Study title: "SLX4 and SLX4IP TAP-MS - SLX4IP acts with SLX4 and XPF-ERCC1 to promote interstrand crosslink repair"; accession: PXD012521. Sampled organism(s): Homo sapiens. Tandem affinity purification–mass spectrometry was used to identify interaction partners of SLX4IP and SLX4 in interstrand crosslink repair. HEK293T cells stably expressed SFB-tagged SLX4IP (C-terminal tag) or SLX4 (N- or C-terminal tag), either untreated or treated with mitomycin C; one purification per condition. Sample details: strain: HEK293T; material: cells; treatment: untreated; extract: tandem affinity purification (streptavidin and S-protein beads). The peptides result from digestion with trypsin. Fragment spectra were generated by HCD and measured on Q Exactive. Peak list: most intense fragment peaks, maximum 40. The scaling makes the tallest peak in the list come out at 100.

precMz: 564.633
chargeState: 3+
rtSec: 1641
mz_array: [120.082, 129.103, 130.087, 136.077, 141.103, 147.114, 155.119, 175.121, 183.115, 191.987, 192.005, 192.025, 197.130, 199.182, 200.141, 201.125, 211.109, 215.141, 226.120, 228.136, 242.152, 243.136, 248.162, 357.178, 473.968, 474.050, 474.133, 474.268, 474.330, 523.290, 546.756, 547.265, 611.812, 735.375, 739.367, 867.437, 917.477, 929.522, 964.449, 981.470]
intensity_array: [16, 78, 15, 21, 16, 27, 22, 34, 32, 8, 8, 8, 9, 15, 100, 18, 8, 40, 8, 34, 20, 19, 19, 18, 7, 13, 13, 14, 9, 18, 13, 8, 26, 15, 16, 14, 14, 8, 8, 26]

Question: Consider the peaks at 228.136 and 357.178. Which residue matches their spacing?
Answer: For a gap of 129.042, the match is glutamate (E), with residue mass 129.043.

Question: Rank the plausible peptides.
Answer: NLEILQNQTDM(+15.99)KTK - 0.99

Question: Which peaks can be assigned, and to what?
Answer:
129.103  y1-H2O
130.087  y1-NH3
147.114  y1
200.141  a2
211.109  b2-NH3
215.141  internal LE-CO
228.136  b2
242.152  internal LQ
243.136  internal LE
248.162  y2
357.178  b3
523.290  y4
546.756  y9-NH3++
611.812  y10++
739.367  y6
867.437  y7
917.477  y8-CH4SO
964.449  y8-NH3
981.470  y8

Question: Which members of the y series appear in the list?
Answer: y1, y2, y4, y6, y7, y8 and y10.